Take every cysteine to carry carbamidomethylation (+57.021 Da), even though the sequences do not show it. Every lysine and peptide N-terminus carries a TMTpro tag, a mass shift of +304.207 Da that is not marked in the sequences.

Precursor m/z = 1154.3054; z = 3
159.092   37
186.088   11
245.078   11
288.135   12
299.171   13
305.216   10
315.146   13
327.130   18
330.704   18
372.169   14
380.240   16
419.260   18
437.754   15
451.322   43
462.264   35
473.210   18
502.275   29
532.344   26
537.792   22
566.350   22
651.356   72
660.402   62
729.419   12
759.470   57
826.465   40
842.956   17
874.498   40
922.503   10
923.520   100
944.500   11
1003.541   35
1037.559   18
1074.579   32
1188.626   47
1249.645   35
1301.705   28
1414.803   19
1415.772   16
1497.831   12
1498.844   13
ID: NIQVDEANLLTWQGLIVPDNPPYDK (prob. 90%)
Modified residues: only the fixed ones; Elemental formula: C145[13C]14H248N34[15N]4O47; Calculated monoisotopic mass: 3459.8535 Da; Error: +11.8 ppm; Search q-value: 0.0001; From protein: Ubiquitin-conjugating enzyme E2 L3 (Ube2l3, P68037); Location: 24-48; Species: Mus musculus; Observed mass: 3459.894 Da; Residues the ladder does not order: T11-V17, P18-D19
Fragment annotation: {"y5": 923.520, "b3": 660.402, "b4": 759.470, "b8": 1188.626, "y1": 451.322, "b5": 874.498, "y4": 826.465, "imm(W)": 159.092, "y8": 1249.645, "y5++": 462.264, "b6": 1003.541, "b7": 1074.579, "b9": 1301.705, "b2": 532.344, "y2": 566.350, "b10": 1414.803, "y6": 1037.559, "b1": 419.260, "internal PDN": 327.130, "internal WQG": 372.169, "internal ANL": 299.171, "b11-H2O isotope": 1498.844, "internal WQ": 315.146, "internal TW": 288.135, "y3": 729.419, "b11-H2O": 1497.831, "internal DE": 245.078, "internal AN": 186.088, "tag ion": 305.216}

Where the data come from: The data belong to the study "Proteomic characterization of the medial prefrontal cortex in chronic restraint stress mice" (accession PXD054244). The sample originates from Mus musculus. Experimental condition: material: medial prefrontal cortex. Digestion was done with trypsin. Mass spectrometer used: Orbitrap Fusion Lumos.